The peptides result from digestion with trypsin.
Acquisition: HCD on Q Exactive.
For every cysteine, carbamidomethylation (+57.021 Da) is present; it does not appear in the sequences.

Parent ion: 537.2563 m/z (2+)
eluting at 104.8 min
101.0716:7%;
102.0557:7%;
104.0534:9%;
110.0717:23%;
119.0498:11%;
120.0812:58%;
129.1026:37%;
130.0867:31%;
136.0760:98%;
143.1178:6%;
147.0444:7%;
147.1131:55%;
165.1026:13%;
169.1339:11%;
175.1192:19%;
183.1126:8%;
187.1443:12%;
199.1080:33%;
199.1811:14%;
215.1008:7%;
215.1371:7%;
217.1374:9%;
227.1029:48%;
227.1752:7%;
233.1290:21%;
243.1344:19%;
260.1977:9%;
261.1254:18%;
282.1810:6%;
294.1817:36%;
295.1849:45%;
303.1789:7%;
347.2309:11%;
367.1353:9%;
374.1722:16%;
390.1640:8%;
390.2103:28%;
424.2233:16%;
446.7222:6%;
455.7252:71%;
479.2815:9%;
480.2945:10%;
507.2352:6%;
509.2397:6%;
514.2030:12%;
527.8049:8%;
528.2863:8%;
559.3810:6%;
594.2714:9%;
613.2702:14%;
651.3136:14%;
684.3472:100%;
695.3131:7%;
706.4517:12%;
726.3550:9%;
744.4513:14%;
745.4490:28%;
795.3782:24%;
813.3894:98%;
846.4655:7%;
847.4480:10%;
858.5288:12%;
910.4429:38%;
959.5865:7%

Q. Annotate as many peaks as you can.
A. 175.1192 [y1]; 303.1789 [y3]; 390.2103 [y4]; 684.3472 [y6]; 813.3894 [y7]; 910.4429 [y8]; 455.7252 [y8++]; 261.1254 [b2]; 390.1640 [b3]; 795.3782 [y7-H2O]; 446.7222 [y8-H2O++]; 233.1290 [a2]; 199.1080 [int PE-CO]; 227.1029 [int PE]; 374.1722 [int PEF]; 102.0557 [immonium E]; 120.0812 [immonium F]; 136.0760 [immonium Y]

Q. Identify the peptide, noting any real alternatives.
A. YPEFFSAGR
Estimated probability: 0.99

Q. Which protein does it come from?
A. Saccharopine dehydrogenase-like oxidoreductase (SCCPDH, A0A8V0XZS5, Gallus gallus), residues 321 to 329; it is shared, with other genes numbering 1.

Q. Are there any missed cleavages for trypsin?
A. There are none.

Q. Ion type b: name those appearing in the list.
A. b2 and b3.

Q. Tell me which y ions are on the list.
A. y1, y3, y4, y6, y7 and y8.